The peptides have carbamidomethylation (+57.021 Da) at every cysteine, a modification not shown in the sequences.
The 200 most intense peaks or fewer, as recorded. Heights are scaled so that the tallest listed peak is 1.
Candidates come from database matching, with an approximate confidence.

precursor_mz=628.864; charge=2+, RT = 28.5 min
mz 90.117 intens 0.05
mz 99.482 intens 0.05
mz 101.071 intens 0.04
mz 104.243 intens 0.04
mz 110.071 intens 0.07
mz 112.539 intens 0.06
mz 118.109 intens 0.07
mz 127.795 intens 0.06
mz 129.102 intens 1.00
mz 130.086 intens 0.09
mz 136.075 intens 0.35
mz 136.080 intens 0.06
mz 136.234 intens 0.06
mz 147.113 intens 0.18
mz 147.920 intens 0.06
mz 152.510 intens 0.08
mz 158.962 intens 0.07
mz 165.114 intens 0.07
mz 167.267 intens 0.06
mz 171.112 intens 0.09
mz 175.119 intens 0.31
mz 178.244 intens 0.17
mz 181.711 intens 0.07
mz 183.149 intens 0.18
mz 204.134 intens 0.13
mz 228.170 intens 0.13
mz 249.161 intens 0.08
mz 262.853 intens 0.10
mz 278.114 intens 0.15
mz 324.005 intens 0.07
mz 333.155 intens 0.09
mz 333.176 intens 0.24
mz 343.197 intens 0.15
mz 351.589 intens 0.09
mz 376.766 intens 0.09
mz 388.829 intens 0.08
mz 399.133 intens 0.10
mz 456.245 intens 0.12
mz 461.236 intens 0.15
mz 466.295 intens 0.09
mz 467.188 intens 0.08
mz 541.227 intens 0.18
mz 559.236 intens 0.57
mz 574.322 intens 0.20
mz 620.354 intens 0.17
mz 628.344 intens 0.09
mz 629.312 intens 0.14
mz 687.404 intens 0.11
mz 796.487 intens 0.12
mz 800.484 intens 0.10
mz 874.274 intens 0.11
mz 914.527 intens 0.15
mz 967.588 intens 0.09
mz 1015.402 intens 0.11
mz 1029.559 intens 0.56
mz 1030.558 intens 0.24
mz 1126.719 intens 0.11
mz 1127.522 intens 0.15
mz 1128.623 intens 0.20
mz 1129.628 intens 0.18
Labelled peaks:
m/z 147.113: y(1)
m/z 333.176: y(3)
m/z 461.236: y(4)
m/z 574.322: y(5)
m/z 687.404: y(6)
m/z 800.484: y(7)
m/z 914.527: y(8)
m/z 1029.559: y(9)
m/z 1128.623: y(10)
m/z 228.170: b(2)
m/z 343.197: b(3)
m/z 796.487: b(7)
m/z 129.102: y(1)-H2O
m/z 130.086: y(1)-NH3
m/z 620.354: p-NH3(2+)
m/z 456.245: DNLL internal
m/z 101.071: Imm-Q
m/z 1030.558: y(9) 13C
m/z 1129.628: y(10) 13C
Top candidate: KVDNLLLQGEK
Probability correct: 0.99
Modifications: none; Formula: C55H97N15O18; Bond coverage: 9 of 10; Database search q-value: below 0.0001; Order not shown by the fragments: G9-E10

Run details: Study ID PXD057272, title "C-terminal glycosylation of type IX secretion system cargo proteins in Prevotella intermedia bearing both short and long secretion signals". Sample origin: Prevotella intermedia ATCC 25611 = DSM 20706. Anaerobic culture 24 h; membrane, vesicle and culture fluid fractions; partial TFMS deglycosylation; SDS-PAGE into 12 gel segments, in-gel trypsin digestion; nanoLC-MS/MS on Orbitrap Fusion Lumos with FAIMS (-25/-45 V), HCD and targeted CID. Recorded for this sample: strain: ATCC 25611; medium: brain-heart infusion and tryptic soy broth with hemin, vitamin K and cysteine; time: 24 h growth. Protease used: trypsin. The mass spectrometer was Orbitrap Fusion Lumos.